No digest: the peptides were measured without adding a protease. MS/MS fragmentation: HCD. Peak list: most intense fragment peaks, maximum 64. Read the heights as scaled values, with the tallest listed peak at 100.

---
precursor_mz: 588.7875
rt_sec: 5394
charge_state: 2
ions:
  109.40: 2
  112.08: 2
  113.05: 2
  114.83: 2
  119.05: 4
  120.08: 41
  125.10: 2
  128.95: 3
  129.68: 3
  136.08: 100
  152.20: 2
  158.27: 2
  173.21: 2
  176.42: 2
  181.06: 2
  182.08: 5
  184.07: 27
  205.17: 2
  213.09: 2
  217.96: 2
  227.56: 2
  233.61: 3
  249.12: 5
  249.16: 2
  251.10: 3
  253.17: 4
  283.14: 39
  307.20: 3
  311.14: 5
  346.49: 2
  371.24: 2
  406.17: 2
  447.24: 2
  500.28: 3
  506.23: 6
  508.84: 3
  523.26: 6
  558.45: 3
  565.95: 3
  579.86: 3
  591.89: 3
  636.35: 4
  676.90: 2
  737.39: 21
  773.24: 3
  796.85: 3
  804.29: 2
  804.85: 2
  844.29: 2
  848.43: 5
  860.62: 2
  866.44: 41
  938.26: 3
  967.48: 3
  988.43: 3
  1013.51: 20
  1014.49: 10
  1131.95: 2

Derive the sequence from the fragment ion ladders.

For the precursor at m/z 588.7875 in charge state 2+, the neutral mass is 1175.560 Da.

y series | from C-terminus | start H2O + H+ (19.018):
y1 182.08: +163.06 = Y
y? 523.26: +341.18 = a gap that this step does not resolve
y? 636.35: +113.09 = L/I
y? 737.39: +101.04 = T
y? 866.44: +129.05 = E
y? 1013.51: +147.07 = F
What remains between the final y ion and the whole peptide (MH+)? 163.06 = Y

Partial sequence: YFETL(341.18 Da)Y. Any L could be I.

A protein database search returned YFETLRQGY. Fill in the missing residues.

- RQG: calculated 341.181, observed 341.18
The peptide's calculated mass is 1175.561 Da.

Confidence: very strong
Ion assignments:
120.08: imm(F)
136.08: imm(Y)
182.08: y1
283.14: a2
311.14: b2
500.28: internal-ETLR
506.23: y4-NH3
523.26: y4
636.35: y5
737.39: y6
848.43: y7-H2O
866.44: y7
1013.51: y8